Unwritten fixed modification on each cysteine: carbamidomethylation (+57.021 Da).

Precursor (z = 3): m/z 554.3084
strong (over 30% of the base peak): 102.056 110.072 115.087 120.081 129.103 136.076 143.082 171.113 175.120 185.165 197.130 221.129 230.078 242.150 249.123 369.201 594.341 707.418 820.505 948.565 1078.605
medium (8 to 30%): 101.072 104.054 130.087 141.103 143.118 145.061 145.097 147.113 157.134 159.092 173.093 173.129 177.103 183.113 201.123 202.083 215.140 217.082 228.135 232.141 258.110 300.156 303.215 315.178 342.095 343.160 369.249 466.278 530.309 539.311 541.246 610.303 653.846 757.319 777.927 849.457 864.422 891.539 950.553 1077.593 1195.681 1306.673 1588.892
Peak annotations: 175.120 is y1, 303.215 is y2, 466.278 is y3, 594.341 is y4, 707.418 is y5, 820.505 is y6, 891.539 is y7, 948.565 is y8, 1077.593 is y9, 539.311 is y9++, 1306.673 is y11, 653.846 is y11++, 143.082 is b2, 242.150 is b3, 530.309 is y9-H2O++, 115.087 is a2, 258.110 is internal-EGA, 343.160 is internal-IND, 101.072 is immonium Q, 102.056 is immonium E, 136.076 is immonium Y
Leading candidate: AAVINDEGALLQYKR
Reliability: firm
Alternative assignments: none found
Formula: C73H121N21O23 | Share of listed intensity explained: 40% | Bonds covered: 12 of 14 | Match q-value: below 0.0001 | Protein: Carbohydrate kinase, FGGY family protein (FUT82_04330, A0A0B7GVZ8) | Neutral mass: 1659.903 Da | Residues the ladder does not order: N5-D6

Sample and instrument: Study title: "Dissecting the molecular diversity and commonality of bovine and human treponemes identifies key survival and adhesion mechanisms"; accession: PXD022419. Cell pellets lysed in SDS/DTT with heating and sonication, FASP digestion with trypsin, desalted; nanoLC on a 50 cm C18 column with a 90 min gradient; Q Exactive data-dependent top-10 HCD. The sample: material: cell pellet. Digested with trypsin. The instrument in this experiment was Q Exactive.